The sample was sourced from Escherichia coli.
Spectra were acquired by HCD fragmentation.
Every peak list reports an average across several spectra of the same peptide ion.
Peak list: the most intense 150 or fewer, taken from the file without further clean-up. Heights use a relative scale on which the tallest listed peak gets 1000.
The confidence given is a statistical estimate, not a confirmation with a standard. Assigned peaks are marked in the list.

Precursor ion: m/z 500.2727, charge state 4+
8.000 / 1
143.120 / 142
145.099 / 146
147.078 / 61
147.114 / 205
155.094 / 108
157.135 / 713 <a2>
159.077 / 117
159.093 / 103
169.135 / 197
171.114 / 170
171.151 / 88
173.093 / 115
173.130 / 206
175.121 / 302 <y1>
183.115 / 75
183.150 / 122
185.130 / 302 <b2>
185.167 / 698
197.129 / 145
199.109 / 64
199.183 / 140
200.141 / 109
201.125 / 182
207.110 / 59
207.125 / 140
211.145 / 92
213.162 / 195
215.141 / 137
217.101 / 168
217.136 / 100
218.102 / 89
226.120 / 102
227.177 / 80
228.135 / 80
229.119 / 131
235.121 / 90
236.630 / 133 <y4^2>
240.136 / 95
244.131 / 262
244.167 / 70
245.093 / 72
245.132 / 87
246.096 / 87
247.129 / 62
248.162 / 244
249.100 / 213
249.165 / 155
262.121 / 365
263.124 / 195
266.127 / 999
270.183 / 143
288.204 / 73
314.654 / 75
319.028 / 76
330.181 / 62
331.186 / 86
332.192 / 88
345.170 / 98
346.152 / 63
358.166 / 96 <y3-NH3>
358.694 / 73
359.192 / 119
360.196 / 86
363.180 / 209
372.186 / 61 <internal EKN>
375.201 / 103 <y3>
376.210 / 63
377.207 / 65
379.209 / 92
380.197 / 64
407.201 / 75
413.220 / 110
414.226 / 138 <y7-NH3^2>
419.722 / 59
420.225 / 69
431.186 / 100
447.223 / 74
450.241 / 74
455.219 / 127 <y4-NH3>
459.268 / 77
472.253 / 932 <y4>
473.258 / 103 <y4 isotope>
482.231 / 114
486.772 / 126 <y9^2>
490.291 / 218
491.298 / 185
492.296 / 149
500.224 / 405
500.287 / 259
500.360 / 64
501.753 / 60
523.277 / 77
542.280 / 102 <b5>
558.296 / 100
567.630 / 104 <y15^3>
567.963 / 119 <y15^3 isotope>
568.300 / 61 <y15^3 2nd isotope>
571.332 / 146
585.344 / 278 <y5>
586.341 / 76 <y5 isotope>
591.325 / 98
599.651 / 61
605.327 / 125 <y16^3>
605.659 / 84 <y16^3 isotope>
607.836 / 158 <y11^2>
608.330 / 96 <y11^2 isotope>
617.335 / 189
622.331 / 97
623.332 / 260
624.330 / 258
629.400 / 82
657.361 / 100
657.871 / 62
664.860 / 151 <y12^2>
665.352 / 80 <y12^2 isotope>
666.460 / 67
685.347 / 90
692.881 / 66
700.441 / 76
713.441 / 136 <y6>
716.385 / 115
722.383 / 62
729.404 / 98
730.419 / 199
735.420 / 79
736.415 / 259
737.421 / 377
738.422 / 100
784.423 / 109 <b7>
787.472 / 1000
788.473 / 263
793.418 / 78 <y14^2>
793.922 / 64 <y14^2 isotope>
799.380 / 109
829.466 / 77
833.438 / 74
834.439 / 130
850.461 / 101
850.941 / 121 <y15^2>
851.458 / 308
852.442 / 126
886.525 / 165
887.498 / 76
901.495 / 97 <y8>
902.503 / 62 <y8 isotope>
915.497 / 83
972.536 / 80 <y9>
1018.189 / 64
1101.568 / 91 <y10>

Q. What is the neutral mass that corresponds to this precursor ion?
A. Taking the proton mass 1.00728 off the m/z and then multiplying by 4 gives 1997.062 Da.

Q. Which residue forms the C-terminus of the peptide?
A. R = arginine.

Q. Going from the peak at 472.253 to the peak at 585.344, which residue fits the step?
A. The two peaks differ by 113.091; this matches leucine or isoleucine (L/I), residue mass 113.084.

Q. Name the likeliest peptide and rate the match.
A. ALIDEKNLEAGMKLPAER (99%)

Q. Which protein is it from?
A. Putative L-lactate dehydrogenase operon regulatory protein (lldR, P0ACL7), residues 18 to 35.

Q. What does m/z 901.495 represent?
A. m/z 901.495 represents y8, namely the last 8 residues (GMKLPAER), charge 1+.

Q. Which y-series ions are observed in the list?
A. y1, y3, y4, y5, y6, y8, y9, y10, y11, y12, y14, y15 and y16.

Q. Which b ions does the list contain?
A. b2, b5 and b7.